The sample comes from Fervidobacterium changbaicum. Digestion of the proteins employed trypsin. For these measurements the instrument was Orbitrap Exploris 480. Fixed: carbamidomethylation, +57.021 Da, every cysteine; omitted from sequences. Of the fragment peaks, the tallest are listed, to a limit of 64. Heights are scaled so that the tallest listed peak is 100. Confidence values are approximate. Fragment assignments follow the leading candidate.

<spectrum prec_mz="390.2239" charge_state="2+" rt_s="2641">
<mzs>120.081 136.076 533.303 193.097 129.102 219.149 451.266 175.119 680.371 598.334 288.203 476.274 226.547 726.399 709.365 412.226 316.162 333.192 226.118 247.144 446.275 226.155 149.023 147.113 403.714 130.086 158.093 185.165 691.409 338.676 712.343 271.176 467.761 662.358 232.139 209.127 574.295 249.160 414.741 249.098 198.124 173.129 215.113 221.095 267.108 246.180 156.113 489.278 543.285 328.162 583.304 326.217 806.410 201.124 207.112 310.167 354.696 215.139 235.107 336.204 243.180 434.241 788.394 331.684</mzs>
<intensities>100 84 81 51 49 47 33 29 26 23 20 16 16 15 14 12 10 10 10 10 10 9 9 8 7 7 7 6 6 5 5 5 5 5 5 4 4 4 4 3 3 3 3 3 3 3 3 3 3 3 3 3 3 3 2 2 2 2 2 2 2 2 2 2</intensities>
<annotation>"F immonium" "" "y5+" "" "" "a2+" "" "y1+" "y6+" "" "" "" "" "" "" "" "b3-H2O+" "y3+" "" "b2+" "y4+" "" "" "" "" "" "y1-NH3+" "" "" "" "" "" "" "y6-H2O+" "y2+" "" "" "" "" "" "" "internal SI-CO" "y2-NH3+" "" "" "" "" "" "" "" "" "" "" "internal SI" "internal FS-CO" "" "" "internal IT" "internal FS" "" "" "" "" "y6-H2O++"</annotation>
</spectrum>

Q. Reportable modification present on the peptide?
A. No, none to report.

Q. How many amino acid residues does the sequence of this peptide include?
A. It contains 7 residues.

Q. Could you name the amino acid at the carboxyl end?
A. Arginine, symbol R.

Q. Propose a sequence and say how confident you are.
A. VFSITGR
ID confidence: very high

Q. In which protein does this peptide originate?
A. Elongation factor Tu (tuf, A0ABX5QRM1), residues 222 to 228.

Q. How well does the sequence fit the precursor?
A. Since the calculated m/z is 390.2241, the error works out to -0.6 ppm.

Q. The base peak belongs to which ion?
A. Ion F immonium is the peak at m/z 120.081: the immonium ion of phenylalanine.